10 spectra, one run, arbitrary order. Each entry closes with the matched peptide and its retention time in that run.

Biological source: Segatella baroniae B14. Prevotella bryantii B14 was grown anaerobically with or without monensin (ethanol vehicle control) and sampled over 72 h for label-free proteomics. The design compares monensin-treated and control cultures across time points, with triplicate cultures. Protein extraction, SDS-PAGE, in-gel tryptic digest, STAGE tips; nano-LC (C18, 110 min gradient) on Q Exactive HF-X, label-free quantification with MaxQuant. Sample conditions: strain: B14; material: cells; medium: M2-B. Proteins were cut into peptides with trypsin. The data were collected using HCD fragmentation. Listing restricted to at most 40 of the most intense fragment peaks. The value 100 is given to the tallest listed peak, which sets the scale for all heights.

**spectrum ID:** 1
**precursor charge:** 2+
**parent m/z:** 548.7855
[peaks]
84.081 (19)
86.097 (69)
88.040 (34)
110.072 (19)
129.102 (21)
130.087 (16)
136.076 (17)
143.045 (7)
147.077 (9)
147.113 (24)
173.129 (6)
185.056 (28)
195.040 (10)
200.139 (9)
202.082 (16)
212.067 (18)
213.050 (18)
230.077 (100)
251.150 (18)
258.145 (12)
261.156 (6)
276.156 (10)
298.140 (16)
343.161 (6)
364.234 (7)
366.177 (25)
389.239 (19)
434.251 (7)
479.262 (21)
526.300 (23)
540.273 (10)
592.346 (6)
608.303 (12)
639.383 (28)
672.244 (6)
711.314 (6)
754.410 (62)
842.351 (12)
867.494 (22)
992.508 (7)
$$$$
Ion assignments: y1 +K at 147.113; y2 +E at 276.156; y3 +L at 389.239; y4 +H at 526.300; y5 +L at 639.383; y6 +D at 754.410; y7 +I at 867.494; y7++ at 434.251; b2 +DN at 230.077; b3 +I at 343.161; y1-H2O at 129.102; y1-NH3 at 130.087; y2-H2O at 258.145; b2-H2O at 212.067; b2-NH3 at 213.050; a1 at 88.040; a2 at 202.082; precursor-NH3++ at 540.273; LH internal at 251.150; LHL internal at 364.234; DLH internal at 366.177; IDLH internal at 479.262; Imm-K-NH3 at 84.081; Imm-L/I at 86.097; Imm-H at 110.072
Peptide call: DNIDLHLEK - near certain
RT: 47.8 min

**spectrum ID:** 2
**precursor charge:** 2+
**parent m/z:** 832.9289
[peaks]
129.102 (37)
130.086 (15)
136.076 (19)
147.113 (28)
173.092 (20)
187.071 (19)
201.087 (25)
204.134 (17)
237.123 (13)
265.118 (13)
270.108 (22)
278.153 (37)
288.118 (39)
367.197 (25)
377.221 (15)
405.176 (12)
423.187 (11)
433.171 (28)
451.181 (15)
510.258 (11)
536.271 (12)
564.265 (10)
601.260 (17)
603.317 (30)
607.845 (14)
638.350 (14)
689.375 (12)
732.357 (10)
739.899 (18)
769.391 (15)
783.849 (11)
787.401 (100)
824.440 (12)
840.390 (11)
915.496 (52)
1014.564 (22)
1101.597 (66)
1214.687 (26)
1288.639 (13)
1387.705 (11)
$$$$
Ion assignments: y1 +K at 147.113; y2 +M at 278.153; y3 +V at 377.221; y5 +PE at 603.317; y7 +PS at 787.401; y8 +K at 915.496; y9 +V at 1014.564; y10 +S at 1101.597; y11 +L at 1214.687; y11++ at 607.845; y12++ +Y at 689.375; y13++ +T at 739.899; b2 +GE at 187.071; b3 +T at 288.118; b4 +Y at 451.181; b5 +L at 564.265; b12 at 1288.639; b13 +V at 1387.705; y1-H2O at 129.102; y1-NH3 at 130.086; y7-H2O at 769.391; b3-H2O at 270.108; b4-H2O at 433.171; b7-H2O at 732.357; a4 at 423.187; a5 at 536.271; TY-CO internal at 237.123; TY internal at 265.118; PSPEV internal at 510.258; Imm-Y at 136.076
Peptide call: GETYLSVKPSPEVMK - near certain
RT: 52.6 min

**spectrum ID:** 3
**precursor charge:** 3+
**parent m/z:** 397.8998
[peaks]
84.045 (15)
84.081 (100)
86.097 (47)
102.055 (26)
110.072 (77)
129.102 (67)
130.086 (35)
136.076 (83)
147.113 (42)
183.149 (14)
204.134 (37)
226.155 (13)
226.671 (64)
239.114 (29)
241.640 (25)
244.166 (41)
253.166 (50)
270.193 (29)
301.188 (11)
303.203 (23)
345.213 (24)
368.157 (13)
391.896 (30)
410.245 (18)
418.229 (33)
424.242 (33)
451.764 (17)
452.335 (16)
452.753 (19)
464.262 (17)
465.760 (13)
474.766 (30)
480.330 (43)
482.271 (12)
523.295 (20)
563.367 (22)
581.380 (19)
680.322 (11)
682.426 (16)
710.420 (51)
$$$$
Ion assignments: y1 +K at 147.113; y2 +P at 244.166; y3 +T at 345.213; y4 +H at 482.271; y4++ at 241.640; b2 +LR at 270.193; b4 +PL at 480.330; b5 +T at 581.380; b6 +E at 710.420; b7++ +H at 424.242; b8++ +T at 474.766; b9++ +P at 523.295; y1-H2O at 129.102; y1-NH3 at 130.086; y2-H2O at 226.155; y4-H2O at 464.262; b2-NH3 at 253.166; b5-H2O at 563.367; b8-H2O++ at 465.760; a4 at 452.335; a6 at 682.426; precursor-H2O+++ at 391.896; HT internal at 239.114; TEH internal at 368.157; Imm-E-H2O at 84.045; Imm-K-NH3 at 84.081; Imm-L/I at 86.097; Imm-E at 102.055; Imm-H at 110.072
Peptide call: LRPLTEHTPK - near certain
RT: 30.5 min

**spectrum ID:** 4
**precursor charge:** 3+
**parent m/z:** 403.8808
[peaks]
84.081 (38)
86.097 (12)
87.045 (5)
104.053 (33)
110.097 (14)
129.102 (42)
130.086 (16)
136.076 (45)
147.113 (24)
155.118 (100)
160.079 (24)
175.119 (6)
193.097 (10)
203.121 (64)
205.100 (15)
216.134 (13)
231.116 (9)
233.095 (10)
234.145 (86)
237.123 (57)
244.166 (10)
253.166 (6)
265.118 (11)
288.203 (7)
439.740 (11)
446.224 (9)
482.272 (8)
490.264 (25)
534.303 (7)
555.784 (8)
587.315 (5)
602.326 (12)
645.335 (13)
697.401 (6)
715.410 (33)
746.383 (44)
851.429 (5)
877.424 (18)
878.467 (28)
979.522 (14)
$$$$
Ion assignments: y1 +K at 147.113; y2 +S at 234.145; y4 +PD at 446.224; y5 +R at 602.326; y6 +L at 715.410; y7 +Y at 878.467; y7++ at 439.740; y8 +T at 979.522; y8++ at 490.264; y9++ +M at 555.784; b2 +VM at 231.116; y1-H2O at 129.102; y1-NH3 at 130.086; y2-H2O at 216.134; y6-H2O at 697.401; a2 at 203.121; MT-CO internal at 205.100; MT internal at 233.095; TY-CO internal at 237.123; TY internal at 265.118; LRPD internal at 482.272; TYLR internal at 534.303; Imm-K-NH3 at 84.081; Imm-L/I at 86.097; Imm-M at 104.053; Imm-Y at 136.076
Peptide call: VMTYLRPDSK - near certain
RT: 40.6 min

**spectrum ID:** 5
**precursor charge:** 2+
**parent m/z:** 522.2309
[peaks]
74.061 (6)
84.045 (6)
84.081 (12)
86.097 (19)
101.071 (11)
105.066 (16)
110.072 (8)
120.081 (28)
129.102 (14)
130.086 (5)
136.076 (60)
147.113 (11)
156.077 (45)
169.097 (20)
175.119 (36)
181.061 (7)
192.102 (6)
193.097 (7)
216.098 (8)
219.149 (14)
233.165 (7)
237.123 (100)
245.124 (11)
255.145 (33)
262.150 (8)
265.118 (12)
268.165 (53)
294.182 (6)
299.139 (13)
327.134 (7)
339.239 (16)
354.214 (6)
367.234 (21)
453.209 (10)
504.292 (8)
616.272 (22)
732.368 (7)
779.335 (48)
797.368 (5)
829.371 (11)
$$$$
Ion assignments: y1 +R at 175.119; y3 +YD at 453.209; y4 +Y at 616.272; y5 +Y at 779.335; b2 +TY at 265.118; a1 at 74.061; a2 at 237.123; Imm-Y at 136.076
Peptide call: TYYYYDR - very likely
RT: 43.2 min

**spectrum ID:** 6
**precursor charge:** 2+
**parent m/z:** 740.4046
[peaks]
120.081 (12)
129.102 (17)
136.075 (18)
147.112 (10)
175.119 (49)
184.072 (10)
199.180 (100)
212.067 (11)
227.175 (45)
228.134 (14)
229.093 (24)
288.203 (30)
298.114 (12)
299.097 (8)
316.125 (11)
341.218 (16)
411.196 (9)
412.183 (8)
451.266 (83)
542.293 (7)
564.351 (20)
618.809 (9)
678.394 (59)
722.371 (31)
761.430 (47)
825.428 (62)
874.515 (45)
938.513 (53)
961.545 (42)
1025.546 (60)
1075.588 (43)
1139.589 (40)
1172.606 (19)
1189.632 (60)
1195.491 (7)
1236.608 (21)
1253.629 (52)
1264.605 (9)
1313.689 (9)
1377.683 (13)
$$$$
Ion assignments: y1 +R at 175.119; y2 +L at 288.203; y3 +Y at 451.266; y4 +I at 564.351; y5 +N at 678.394; y6 +M[Oxidation] at 825.428; y7 +L at 938.513; y8 +S at 1025.546; y9 +N at 1139.589; y10 +N at 1253.629; b2 +LL at 227.175; b3 +N at 341.218; b5 +NS at 542.293; y6-CH4SO at 761.430; y7-CH4SO at 874.515; y8-CH4SO at 961.545; y9-CH4SO at 1075.588; y10-CH4SO at 1189.632; y10-NH3 at 1236.608; y10-NH3++ at 618.809; a2 at 199.180; LN internal at 228.134; NN internal at 229.093; NNS-H2O internal at 298.114; NNS internal at 316.125; Imm-Y at 136.075
Peptide call: LLNNSLM[Oxidation]NIYLR - near certain
RT: 66.7 min

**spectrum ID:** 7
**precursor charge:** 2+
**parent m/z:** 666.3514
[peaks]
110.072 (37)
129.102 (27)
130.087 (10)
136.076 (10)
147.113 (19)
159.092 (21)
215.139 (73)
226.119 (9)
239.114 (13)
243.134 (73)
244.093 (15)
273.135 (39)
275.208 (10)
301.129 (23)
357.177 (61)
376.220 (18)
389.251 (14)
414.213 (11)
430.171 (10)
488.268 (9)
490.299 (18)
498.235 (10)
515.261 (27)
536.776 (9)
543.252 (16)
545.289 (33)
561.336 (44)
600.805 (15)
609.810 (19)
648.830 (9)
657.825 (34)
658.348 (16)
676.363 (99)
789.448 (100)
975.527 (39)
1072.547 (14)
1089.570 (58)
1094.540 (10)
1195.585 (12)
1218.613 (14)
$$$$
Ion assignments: y1 +K at 147.113; y2 +K at 275.208; y3 +N at 389.251; y4 +T at 490.299; y5 +A at 561.336; y6 +D at 676.363; y7 +I at 789.448; y8 +W at 975.527; y8++ at 488.268; y9 +N at 1089.570; y9++ at 545.289; y10 +E at 1218.613; y10++ at 609.810; b2 +IE at 243.134; b3 +N at 357.177; b4 +W at 543.252; y1-H2O at 129.102; y1-NH3 at 130.087; y6-H2O at 658.348; y9-NH3 at 1072.547; y9-NH3++ at 536.776; y10-H2O++ at 600.805; a2 at 215.139; a4 at 515.261; EN internal at 244.093; NW-CO internal at 273.135; NW internal at 301.129; NWI internal at 414.213; ENW internal at 430.171; Imm-W at 159.092
Peptide call: IENWIDATNKK - near certain
RT: 48.2 min

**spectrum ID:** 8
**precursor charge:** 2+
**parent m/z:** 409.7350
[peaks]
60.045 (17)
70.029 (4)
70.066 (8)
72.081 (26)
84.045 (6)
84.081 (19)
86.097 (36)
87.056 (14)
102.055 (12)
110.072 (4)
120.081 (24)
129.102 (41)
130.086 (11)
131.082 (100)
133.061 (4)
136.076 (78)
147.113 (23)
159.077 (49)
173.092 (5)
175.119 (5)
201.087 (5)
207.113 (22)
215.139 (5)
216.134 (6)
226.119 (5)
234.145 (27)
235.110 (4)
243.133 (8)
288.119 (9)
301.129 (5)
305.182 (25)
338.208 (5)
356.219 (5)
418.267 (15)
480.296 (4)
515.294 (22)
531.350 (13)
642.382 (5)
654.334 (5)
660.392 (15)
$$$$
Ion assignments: y1 +K at 147.113; y2 +S at 234.145; y3 +A at 305.182; y4 +L at 418.267; y5 +L at 531.350; y6 +E at 660.392; b2 +SA at 159.077; b3 +E at 288.119; y1-H2O at 129.102; y1-NH3 at 130.086; y2-H2O at 216.134; y6-H2O at 642.382; a1 at 60.045; a2 at 131.082; AE-CO internal at 173.092; AE internal at 201.087; EL-CO internal at 215.139; EL internal at 243.133; ELL-H2O internal at 338.208; ELL internal at 356.219; Imm-E-H2O at 84.045; Imm-K-NH3 at 84.081; Imm-L/I at 86.097; Imm-E at 102.055
Peptide call: SAELLASK - near certain
RT: 36.1 min

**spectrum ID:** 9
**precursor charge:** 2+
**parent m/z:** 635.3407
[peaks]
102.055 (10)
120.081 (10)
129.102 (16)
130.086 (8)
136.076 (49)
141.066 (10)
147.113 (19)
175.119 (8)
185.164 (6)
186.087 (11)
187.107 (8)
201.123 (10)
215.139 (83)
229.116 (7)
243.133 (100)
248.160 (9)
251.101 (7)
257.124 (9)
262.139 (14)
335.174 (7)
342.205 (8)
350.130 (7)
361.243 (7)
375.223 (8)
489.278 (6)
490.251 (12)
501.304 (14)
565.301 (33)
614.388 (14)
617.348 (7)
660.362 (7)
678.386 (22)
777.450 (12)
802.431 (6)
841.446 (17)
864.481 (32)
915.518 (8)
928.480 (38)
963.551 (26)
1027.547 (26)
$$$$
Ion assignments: y1 +K at 147.113; y2 +T at 248.160; y3 +I at 361.243; y5 +GM[Oxidation] at 565.301; y6 +L at 678.386; y7 +Y at 841.446; y8 +S at 928.480; y9 +V at 1027.547; b2 +LE at 243.133; b3 +V at 342.205; y1-H2O at 129.102; y1-NH3 at 130.086; y5-CH4SO at 501.304; y6-CH4SO at 614.388; y7-CH4SO at 777.450; y8-CH4SO at 864.481; y9-CH4SO at 963.551; a2 at 215.139; VS internal at 187.107; EV-CO internal at 201.123; EV internal at 229.116; SY internal at 251.101; Imm-E at 102.055; Imm-Y at 136.076
Peptide call: LEVSYLGM[Oxidation]ITK - near certain
Probably co-isolated: NAAVLAQDLIDK [z=2] - b2 at 186.087; b3 at 257.124; y2 at 262.139; y3 at 375.223; y7 at 802.431; y8 at 915.518
RT: 62.8 min

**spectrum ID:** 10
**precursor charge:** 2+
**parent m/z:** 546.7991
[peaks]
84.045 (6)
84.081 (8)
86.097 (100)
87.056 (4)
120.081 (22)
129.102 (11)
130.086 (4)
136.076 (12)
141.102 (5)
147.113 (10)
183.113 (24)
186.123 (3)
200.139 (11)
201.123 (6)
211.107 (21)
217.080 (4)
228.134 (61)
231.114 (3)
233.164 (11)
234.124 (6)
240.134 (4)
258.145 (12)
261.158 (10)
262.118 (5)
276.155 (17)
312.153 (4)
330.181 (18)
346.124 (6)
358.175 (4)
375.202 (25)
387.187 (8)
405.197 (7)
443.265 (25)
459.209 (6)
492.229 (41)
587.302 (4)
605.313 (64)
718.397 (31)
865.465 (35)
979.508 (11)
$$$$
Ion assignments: y1 +K at 147.113; y2 +E at 276.155; y3 +E at 405.197; y4 +S at 492.229; y5 +I at 605.313; y6 +I at 718.397; y7 +F at 865.465; y8 +N at 979.508; b2 +LN at 228.134; b3 +F at 375.202; y1-H2O at 129.102; y1-NH3 at 130.086; y2-H2O at 258.145; y3-H2O at 387.187; y5-H2O at 587.302; b2-NH3 at 211.107; b3-NH3 at 358.175; a2 at 200.139; IS-H2O internal at 183.113; IS internal at 201.123; SE internal at 217.080; FI-CO internal at 233.164; NF-CO internal at 234.124; FI internal at 261.158; NF internal at 262.118; SEE internal at 346.124; ISEE internal at 459.209; Imm-E-H2O at 84.045; Imm-K-NH3 at 84.081; Imm-L/I at 86.097; Imm-N at 87.056; Imm-F at 120.081
Peptide call: LNFIISEEK - near certain
RT: 60.9 min